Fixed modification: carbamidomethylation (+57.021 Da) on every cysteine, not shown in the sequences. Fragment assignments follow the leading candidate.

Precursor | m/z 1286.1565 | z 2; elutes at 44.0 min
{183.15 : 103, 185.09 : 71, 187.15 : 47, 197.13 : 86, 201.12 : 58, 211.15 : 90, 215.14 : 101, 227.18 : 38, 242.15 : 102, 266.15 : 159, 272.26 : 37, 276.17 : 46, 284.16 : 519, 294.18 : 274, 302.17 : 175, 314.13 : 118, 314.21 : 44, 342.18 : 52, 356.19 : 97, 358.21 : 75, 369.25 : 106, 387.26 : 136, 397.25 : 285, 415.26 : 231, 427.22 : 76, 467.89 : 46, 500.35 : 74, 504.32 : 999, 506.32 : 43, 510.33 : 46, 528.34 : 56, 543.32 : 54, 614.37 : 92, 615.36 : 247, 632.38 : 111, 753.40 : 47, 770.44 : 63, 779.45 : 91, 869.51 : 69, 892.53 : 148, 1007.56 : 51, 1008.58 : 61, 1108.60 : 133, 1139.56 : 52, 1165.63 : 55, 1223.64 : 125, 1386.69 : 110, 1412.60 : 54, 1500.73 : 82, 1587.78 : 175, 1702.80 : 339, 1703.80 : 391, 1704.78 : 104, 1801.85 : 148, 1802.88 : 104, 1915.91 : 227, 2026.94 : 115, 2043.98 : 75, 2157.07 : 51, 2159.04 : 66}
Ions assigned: 294.18 (y2 +FK), 504.32 (y4 +PI), 632.38 (y5 +Q), 779.45 (y6 +F), 892.53 (y7 +L), 1007.56 (y8 +D), 1108.60 (y9 +T), 1223.64 (y10 +D), 1386.69 (y11 +Y), 1500.73 (y12 +N), 1587.78 (y13 +S), 1702.80 (y14 +D), 1801.85 (y15 +V), 1915.91 (y16 +N), 2043.98 (y17 +Q), 2157.07 (y18 +L), 215.14 (b2 +IT), 302.17 (b3 +S), 415.26 (b4 +I), 528.34 (b5 +L), 770.44 (b7 +QN), 869.51 (b8 +V), 276.17 (y2-H2O), 615.36 (y5-NH3), 2026.94 (y17-NH3), 197.13 (b2-H2O), 284.16 (b3-H2O), 397.25 (b4-H2O), 510.33 (b5-H2O), 187.15 (a2), 387.26 (a4), 500.35 (a5), 183.15 (int. PI-CO), 201.12 (int. SI), 211.15 (int. PI), 227.18 (int. IL), 242.15 (int. LQ), 314.21 (int. SIL), 356.19 (int. LQN), 358.21 (int. PIF), 1008.58 (y8 isotope), 1703.80 (y14 isotope)
Plausible peptides:
- ITSILQNVDSNYDTDLFQPIFK (0.99)
Elemental formula: C117H179N27O38
Precursor error: +3.1 ppm
Share of listed intensity explained: 83%
Bonds covered: 18 of 21
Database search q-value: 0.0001
Observed mass: 2570.298 Da
Order taken from the database: I1-T2, P19-I20, F21-K22

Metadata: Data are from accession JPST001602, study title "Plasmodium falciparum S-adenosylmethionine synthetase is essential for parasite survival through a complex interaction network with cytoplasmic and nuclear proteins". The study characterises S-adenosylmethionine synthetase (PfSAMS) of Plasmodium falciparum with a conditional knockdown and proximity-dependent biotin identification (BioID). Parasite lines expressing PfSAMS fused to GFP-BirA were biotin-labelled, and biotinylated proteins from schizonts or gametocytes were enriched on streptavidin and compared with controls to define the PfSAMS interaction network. Protein cleavage by trypsin. Method used for fragmentation: HCD.